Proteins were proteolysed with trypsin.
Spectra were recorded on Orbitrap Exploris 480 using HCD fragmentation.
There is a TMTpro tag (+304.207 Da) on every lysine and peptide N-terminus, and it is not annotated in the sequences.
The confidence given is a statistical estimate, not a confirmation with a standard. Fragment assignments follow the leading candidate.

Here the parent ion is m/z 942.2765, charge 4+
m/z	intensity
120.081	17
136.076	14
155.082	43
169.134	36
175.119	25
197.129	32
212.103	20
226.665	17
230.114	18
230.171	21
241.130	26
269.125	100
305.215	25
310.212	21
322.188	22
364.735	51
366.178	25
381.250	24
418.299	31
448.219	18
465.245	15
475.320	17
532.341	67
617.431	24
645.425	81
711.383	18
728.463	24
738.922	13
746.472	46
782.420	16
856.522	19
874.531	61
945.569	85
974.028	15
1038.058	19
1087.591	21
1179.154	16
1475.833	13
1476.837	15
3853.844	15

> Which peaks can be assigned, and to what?
y1 = 175.12, y2 = 322.19, y5 = 711.38, y6 = 782.42, y7(2+) = 465.25, y9 = 1475.83, y17(2+) = 1179.15, b1 = 418.30, b2 = 475.32, b3 = 532.34, b4 = 645.43, b5 = 746.47, b6 = 874.53, b7 = 945.57, b5-H2O = 728.46, b6-H2O = 856.52, a4 = 617.43, internal PG = 155.08, internal PV-CO = 169.13, internal PV = 197.13, internal NP = 212.10, internal TQ = 230.11, internal PGN = 269.13, internal PVL = 310.21, internal PGNP = 366.18, internal PVLA = 381.25, immonium F = 120.08, whole tag = 305.22, y9+i = 1476.84

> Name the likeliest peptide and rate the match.
LGGLTQAPGNPVLAVQINQDKNFAFLEFR, very high, 99%

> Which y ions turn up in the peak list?
y1, y2, y5, y6, y7, y9 and y17.